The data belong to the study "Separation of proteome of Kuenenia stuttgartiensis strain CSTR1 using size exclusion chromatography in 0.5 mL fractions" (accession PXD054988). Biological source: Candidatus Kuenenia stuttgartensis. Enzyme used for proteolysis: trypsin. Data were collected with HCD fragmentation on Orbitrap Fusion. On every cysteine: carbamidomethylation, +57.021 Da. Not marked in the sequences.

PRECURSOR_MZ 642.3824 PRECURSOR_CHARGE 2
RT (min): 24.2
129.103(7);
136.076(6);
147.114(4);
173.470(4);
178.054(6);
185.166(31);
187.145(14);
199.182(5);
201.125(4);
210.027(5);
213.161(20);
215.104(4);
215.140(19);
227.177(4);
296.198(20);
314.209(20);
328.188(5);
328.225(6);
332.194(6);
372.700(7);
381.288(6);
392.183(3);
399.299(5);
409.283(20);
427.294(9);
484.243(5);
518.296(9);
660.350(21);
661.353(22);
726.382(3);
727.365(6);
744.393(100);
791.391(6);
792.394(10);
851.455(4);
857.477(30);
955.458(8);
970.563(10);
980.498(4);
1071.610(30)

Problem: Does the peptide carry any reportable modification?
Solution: The answer is no.

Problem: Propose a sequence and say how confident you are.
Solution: LVTIIPESVANK, very high, 99%

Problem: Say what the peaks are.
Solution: y_1-H2O = 129.10, y_1 = 147.11, a_2 = 185.17, internal TI-CO = 187.15, internal II-CO = 199.18, internal VT = 201.13, b_2 = 213.16, internal TI = 215.14, internal II = 227.18, b_3-H2O = 296.20, b_3 = 314.21, internal TII = 328.23, y_3 = 332.19, y_7²⁺ = 372.70, a_4 = 399.30, b_4-H2O = 409.28, b_4 = 427.29, internal PESVA = 484.24, y_5 = 518.30, y_7-H2O = 726.38, y_7-NH3 = 727.37, y_7 = 744.39, y_8 = 857.48, y_9 = 970.56, y_10 = 1071.61

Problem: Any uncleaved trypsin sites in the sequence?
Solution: None present.

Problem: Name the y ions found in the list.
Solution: y1, y3, y5, y7, y8, y9 and y10.

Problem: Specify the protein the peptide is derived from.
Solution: Colicin V production protein (KsCSTR_15190, Q1Q1I9, Kuenenia stuttgartiensis), residues 148 to 159.

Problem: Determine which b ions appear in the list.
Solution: b2, b3 and b4.